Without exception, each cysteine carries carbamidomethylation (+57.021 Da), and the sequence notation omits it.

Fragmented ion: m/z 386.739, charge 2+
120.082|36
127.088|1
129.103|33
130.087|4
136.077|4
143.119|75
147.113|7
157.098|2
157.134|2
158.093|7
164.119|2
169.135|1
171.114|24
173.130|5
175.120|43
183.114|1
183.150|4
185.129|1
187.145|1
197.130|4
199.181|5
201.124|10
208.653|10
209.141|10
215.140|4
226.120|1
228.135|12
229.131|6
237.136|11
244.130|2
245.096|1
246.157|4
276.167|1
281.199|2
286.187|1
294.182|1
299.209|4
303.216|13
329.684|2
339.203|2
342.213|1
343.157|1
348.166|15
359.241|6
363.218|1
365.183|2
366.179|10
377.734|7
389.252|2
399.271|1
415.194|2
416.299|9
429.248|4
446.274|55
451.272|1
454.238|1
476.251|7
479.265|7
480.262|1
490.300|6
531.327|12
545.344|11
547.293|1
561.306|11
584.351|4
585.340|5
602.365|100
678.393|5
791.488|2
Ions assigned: 175.120 = y1, 303.216 = y2, 416.299 = y3, 545.344 = y4, 602.365 = y5, 171.114 = b2, 228.135 = b3, 158.093 = y1-NH3, 286.187 = y2-NH3, 399.271 = y3-NH3, 584.351 = y5-H2O, 585.340 = y5-NH3, 143.119 = a2, 377.734 = parent-H2O²⁺
Likeliest peptide: VAGELKR
Certainty: 95%
Formula: C33H61N11O10 | Calculated mass: 771.4603 Da | Explained intensity: 48% | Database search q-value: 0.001 | Precursor neutral mass: 771.463 Da | Residues whose order the peaks leave open: V1-A2

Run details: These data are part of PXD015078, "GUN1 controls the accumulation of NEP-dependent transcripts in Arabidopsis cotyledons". The sample was taken from Arabidopsis thaliana. Recorded for this sample: strain: Col-0; genotype: wild type; material: seedlings (cotyledons); treatment: none (no lincomycin); time: 6 days after sowing; extract: soluble protein fraction. Digestion of the proteins employed trypsin. Spectra from Q Exactive.